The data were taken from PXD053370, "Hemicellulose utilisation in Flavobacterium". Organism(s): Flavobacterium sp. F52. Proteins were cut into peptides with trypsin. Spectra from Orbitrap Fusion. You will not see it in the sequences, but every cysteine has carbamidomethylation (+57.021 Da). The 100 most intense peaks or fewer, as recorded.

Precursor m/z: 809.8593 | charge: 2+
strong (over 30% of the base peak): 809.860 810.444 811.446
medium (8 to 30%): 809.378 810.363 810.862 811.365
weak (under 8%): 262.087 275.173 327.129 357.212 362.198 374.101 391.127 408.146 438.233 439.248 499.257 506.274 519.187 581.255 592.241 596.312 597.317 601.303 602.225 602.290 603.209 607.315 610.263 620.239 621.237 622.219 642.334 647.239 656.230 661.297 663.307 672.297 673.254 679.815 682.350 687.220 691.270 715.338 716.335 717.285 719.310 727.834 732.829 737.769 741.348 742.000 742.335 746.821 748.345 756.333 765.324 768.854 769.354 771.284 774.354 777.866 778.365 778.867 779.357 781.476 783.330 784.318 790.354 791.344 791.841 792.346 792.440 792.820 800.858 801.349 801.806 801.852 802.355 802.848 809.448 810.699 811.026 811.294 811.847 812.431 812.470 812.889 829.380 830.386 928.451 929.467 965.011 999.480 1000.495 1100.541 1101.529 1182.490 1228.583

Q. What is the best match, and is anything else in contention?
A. M[+15.9949]NEQTAVNNYYQK
ID confidence: 99%

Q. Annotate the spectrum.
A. 275.17 [y_2]; 438.23 [y_3]; 601.30 [y_4]; 715.34 [y_5]; 829.38 [y_6]; 928.45 [y_7]; 999.48 [y_8]; 1100.54 [y_9]; 1228.58 [y_10]; 262.09 [b_2]; 391.13 [b_3]; 519.19 [b_4]; 620.24 [b_5]; 691.27 [b_6]; 790.35 [b_7]; 727.83 [y_12-NH3 2+]; 327.13 [b_3-CH4SO]; 374.10 [b_3-NH3]; 602.23 [b_5-H2O]; 603.21 [b_5-NH3]; 673.25 [b_6-H2O]; 592.24 [a_5]; 777.87 [precursor-CH4SO 2+]; 800.86 [precursor-H2O 2+]; 801.35 [precursor-NH3 2+]; 809.86 [precursor 2+]; 621.24 [b_5 isotope]; 801.85 [precursor-NH3 2+ isotope]; 802.36 [precursor-NH3 2+ 2nd isotope]; 810.36 [precursor 2+ isotope]; 810.86 [precursor 2+ 2nd isotope]; 811.37 [precursor 2+ 3rd isotope]; 830.39 [y_6 isotope]

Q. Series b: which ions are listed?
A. b2, b3, b4, b5, b6 and b7.